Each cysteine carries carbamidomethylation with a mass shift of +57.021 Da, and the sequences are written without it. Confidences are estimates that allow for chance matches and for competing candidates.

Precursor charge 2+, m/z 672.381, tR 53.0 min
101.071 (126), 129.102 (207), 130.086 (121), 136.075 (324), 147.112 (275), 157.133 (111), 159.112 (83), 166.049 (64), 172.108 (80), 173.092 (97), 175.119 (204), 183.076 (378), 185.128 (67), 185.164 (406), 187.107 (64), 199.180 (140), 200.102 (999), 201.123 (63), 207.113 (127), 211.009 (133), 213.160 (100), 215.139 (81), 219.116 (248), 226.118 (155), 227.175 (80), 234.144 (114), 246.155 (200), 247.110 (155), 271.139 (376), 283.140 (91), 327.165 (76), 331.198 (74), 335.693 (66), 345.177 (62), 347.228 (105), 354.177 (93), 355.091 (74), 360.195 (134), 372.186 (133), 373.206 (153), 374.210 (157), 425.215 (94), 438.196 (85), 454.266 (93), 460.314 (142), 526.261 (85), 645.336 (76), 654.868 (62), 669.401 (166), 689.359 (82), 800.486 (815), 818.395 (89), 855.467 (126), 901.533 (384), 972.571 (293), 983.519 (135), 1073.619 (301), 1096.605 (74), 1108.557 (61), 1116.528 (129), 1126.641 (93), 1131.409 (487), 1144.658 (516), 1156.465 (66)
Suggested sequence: AQATATPGSVILSK, confident, 99%
Formula: C58H102N16O20; Calculated mass: 1342.7456 Da; Cleavages seen: 9 of 13; Measured neutral mass: 1342.747 Da; Residues the ladder does not order: A1-Q2, P7-V10
Ions assigned:
| m/z | ion |
|---|---|
| 101.07 | immonium Q |
| 129.10 | y1-H2O |
| 130.09 | y1-NH3 |
| 147.11 | y1 |
| 159.11 | int(SV-CO) |
| 172.11 | a2 |
| 173.09 | int(AT) |
| 183.08 | b2-NH3 |
| 185.16 | int(VI-CO) |
| 187.11 | int(SV) |
| 199.18 | int(IL-CO) |
| 200.10 | b2 |
| 201.12 | int(LS) |
| 213.16 | int(VI) |
| 227.18 | int(IL) |
| 234.14 | y2 |
| 271.14 | b3 |
| 327.17 | int(ATPG) |
| 345.18 | int(ATAT) |
| 347.23 | y3 |
| 354.18 | b4-H2O |
| 372.19 | b4 |
| 425.22 | b5-H2O |
| 454.27 | int(PGSVI) |
| 460.31 | y4 |
| 526.26 | b6-H2O |
| 800.49 | y8 |
| 901.53 | y9 |
| 972.57 | y10 |
| 1073.62 | y11 |
| 1126.64 | y12-H2O |
| 1144.66 | y12 |

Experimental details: Sample from Marchantia polymorpha. Conditions of this sample: run type: fraction series; material: thallus with rhizoids; pooled conditions: Tak-1, Tak-2, Mpfer-1, Mpmri-1; extract: strong cation exchange fractionation; fraction: SCX fraction 5. The peptides result from digestion with trypsin. Measured on Q Exactive Plus (HCD).